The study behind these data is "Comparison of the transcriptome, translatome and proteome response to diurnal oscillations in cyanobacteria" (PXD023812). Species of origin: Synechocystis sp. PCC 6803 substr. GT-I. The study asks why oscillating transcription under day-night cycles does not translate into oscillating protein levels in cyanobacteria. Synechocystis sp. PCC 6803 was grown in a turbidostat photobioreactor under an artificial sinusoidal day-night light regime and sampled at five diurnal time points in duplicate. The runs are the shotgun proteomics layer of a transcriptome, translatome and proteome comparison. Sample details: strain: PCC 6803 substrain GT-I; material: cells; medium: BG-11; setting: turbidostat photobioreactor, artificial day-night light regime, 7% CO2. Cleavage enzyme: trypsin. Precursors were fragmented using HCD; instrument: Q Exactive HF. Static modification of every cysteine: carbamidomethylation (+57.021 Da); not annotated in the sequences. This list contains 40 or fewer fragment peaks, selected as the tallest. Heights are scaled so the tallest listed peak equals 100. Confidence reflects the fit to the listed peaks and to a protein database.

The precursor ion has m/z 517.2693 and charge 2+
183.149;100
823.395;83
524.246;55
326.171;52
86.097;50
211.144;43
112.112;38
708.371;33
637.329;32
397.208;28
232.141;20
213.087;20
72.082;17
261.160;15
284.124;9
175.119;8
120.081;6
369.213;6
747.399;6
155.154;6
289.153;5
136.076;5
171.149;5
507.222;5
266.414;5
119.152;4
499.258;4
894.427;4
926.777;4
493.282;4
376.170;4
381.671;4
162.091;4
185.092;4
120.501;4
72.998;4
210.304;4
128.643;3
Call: [+26.0157]-LADAIYEGR
Probability correct: 90%
Modified residues: an acetaldehyde adduct on the N-terminus
Precursor mass error: +0.0 ppm
Protein: Small ribosomal subunit protein uS2 (rpsB, P74071)
Residues: 217-225
Stretches of unproven order: Y6-E7
Peaks accounted for:
immonium L/I	86.097
a1+	112.112
immonium Y	136.076
y1+	175.119
a2+	183.149
b2+	211.144
y2+	232.141
b3+	326.171
a4+	369.213
b4+	397.208
y4-NH3+	507.222
y4+	524.246
y5+	637.329
y6+	708.371
y7+	823.395
y8+	894.427